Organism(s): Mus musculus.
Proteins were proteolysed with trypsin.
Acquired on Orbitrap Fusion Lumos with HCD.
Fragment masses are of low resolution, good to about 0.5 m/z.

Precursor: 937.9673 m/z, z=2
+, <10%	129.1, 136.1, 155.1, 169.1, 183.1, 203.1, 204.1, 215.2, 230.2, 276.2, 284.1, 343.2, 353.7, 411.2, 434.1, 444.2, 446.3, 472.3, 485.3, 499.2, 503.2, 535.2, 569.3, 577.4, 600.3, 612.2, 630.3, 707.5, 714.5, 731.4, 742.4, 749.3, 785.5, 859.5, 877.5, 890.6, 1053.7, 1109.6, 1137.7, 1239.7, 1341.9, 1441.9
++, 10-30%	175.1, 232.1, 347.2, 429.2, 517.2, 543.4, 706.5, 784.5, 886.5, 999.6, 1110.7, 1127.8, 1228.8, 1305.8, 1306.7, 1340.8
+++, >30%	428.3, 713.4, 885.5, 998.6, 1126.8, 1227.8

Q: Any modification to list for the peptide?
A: No modifications to list.

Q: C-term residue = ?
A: R, that is, arginine.

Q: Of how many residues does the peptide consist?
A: 19 amino acid residues.

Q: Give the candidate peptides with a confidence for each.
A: ACGDSTLTQITAGLDPVGR (confident, 99%)

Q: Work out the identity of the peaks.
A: 175.1: b2 or y1, 215.2: y2-NH3, 232.1: b3 or y2, 347.2: b4, 428.3: y4, 429.2: y4 iso1, 434.1: b5, 517.2: b6-H2O, 535.2: b6, 543.4: y5, 630.3: b7-H2O, 713.4: y7, 714.5: y7 iso1, 731.4: b8-H2O, 749.3: b8, 784.5: y8, 785.5: y8 iso1, 859.5: b9-H2O, 877.5: b9, 885.5: y9, 886.5: y9 iso1, 998.6: y10, 999.6: y10 iso1, 1109.6: y11-NH3, 1126.8: y11, 1127.8: y11 iso1, 1227.8: y12, 1228.8: y12 iso1, 1340.8: y13, 1341.9: y13 iso1, 1441.9: y14

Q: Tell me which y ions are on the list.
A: y4, y5, y7, y8, y9, y10, y11, y12, y13 and y14.